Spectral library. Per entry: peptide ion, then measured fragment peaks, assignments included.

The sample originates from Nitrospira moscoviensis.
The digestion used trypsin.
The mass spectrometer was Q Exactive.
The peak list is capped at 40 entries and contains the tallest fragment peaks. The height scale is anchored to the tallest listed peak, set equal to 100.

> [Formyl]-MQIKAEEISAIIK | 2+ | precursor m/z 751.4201
(104.053, 11) imm(M)
(110.072, 22)
(120.081, 47)
(129.066, 20)
(129.103, 97) y(1)-H2O
(130.087, 25) y(1)-NH3
(136.076, 33)
(147.113, 47) y(1)
(157.134, 8) int(AI-CO)
(160.043, 18) b(1)
(175.120, 24)
(177.069, 22)
(183.150, 7)
(185.129, 7) int(AI)
(187.072, 8)
(197.129, 8)
(201.124, 6) int(IS)
(215.139, 8)
(240.135, 7)
(242.186, 17) y(2)-H2O
(260.108, 15) a(2)
(260.197, 30) y(2)
(270.090, 16) b(2)-H2O
(272.161, 7) int(ISA)
(288.102, 100) b(2)
(302.099, 17)
(354.141, 7)
(401.187, 12) b(3)
(530.251, 7)
(531.349, 8) y(5)
(571.308, 7)
(600.326, 10) b(5)
(601.282, 8)
(729.376, 13)
(842.468, 11)
(858.405, 12) b(7)
(902.511, 9)
(973.562, 21) y(9)
(1101.662, 16) y(10)
(1102.629, 7)
Probability: 90%

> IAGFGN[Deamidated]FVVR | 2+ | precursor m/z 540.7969
(84.045, 5)
(84.082, 11)
(86.097, 100) imm(L/I)
(88.040, 2)
(101.071, 4)
(102.056, 4)
(104.054, 4)
(110.072, 8)
(115.087, 3)
(120.081, 47) imm(F)
(129.103, 16)
(130.087, 4)
(136.076, 7)
(143.118, 3)
(147.113, 3)
(157.134, 24) a(2)
(158.093, 3) y(1)-NH3
(169.134, 13)
(173.129, 2)
(175.120, 12) y(1)
(177.103, 8) int(GF-CO)
(185.129, 13) b(2)
(187.144, 2)
(197.129, 11)
(199.169, 2)
(205.097, 3) int(GF)
(219.149, 3) int(FV-CO)
(221.129, 2)
(233.165, 11)
(242.150, 7) b(3)
(247.145, 2) int(FV)
(253.141, 3)
(257.161, 3) y(2)-NH3
(341.193, 3)
(344.199, 4)
(520.325, 21) y(4)
(635.348, 3) y(5)
(692.377, 11) y(6)
(896.464, 10) y(8)
(967.499, 5) y(9)
Probability: 99%

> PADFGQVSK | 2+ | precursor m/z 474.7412
(70.066, 100) imm(P)
(72.081, 66) imm(V)
(72.214, 9)
(74.060, 7)
(84.045, 4) imm(Q-NH3)
(84.081, 15) imm(K-NH3)
(86.097, 13)
(101.071, 7) imm(Q)
(110.071, 5)
(120.080, 5) imm(F)
(128.107, 17)
(129.102, 16) y(1)-H2O
(130.086, 5) y(1)-NH3
(141.102, 31) a(2)
(145.097, 6)
(147.112, 12) y(1)
(155.117, 4)
(169.096, 12) b(2)
(173.128, 25)
(175.118, 7)
(183.112, 15)
(186.087, 3) int(GQ)
(201.122, 11)
(234.144, 10) y(2)
(251.149, 3)
(254.148, 4)
(260.106, 3)
(263.101, 5) int(DF)
(284.122, 12) b(3)
(307.142, 17)
(333.154, 7) int(FGQ)
(333.213, 4) y(3)
(406.211, 10)
(518.289, 4) y(5)
(665.355, 6) y(6)
(677.358, 8)
(748.403, 9)
(780.378, 7) y(7)
(849.431, 4)
(851.417, 6) y(8)
Probability: 99%

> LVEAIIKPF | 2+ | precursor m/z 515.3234
(72.082, 29) imm(V)
(84.045, 5) imm(E-H2O)
(84.082, 9) imm(K-NH3)
(86.097, 100) imm(L/I)
(102.056, 7) imm(E)
(110.072, 4)
(120.081, 11) imm(F)
(127.087, 5)
(129.103, 44)
(136.076, 8)
(147.113, 2)
(157.134, 3) int(AI-CO)
(173.093, 2) int(EA-CO)
(175.120, 6)
(185.130, 6) int(AI)
(185.165, 64) a(2)
(186.124, 6)
(199.181, 3)
(201.088, 11) int(EA)
(201.124, 4) int(VE-CO)
(213.160, 21) b(2)
(226.155, 3) int(KP)
(229.119, 4) int(VE)
(242.187, 16) int(IK)
(263.140, 26) y(2)
(265.119, 2)
(268.167, 3)
(289.105, 2)
(296.161, 4) int(EAI-H2O)
(298.214, 3) int(AII)
(300.156, 3) int(VEA)
(314.172, 24) int(EAI)
(342.204, 3) b(3)
(391.234, 10) y(3)
(399.214, 2)
(413.241, 5) b(4)
(427.257, 4) int(EAII)
(504.320, 4) y(4)
(625.333, 3)
(696.368, 3)
Probability: 99%